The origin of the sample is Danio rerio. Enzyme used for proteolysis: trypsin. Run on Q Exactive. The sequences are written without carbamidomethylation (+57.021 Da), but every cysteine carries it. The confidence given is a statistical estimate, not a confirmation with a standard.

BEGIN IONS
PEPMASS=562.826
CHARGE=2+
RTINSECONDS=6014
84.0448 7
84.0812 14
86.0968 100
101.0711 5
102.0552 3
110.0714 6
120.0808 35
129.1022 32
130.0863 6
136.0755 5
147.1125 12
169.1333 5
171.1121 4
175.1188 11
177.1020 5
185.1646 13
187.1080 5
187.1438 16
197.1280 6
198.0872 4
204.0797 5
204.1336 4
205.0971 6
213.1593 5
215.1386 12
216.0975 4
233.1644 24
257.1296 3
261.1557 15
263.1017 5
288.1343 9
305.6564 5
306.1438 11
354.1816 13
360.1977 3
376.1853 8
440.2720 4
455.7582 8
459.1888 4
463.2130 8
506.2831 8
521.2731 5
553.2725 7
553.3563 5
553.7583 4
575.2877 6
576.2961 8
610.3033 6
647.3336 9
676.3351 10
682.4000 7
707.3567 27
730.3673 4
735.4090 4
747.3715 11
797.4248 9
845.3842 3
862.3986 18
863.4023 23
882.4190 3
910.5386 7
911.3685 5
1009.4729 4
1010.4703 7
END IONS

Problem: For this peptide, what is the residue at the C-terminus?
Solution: That is lysine (K).

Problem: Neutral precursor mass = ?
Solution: It is 1123.637 Da, since (m/z − 1.00728) × 2 gives that value.

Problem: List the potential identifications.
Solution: LTLDELHRK
Assignment confidence: 99%

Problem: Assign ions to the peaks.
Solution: 86.10 = imm. L/I; 129.10 = y1-H2O; 187.14 = a2; 84.08 = imm. K-NH3; 147.11 = y1; 215.14 = b2; 797.42 = y6; 455.76 = y7²⁺; 506.28 = y8²⁺; 84.04 = imm. E-H2O; 682.40 = y5; 197.13 = b2-H2O; 130.09 = y1-NH3; 110.07 = imm. H; 553.36 = y4; 440.27 = y3; 102.06 = imm. E
Further peaks fit a co-eluting peptide: QSIM[Oxidation]ALSDGGK/2 at m/z 561.78, with 204.13 = y2; 216.10 = b2; 261.16 = y3; 376.19 = y4; 463.21 = y5; 576.30 = y6; 647.33 = y7; 747.37 = b7; 862.40 = b8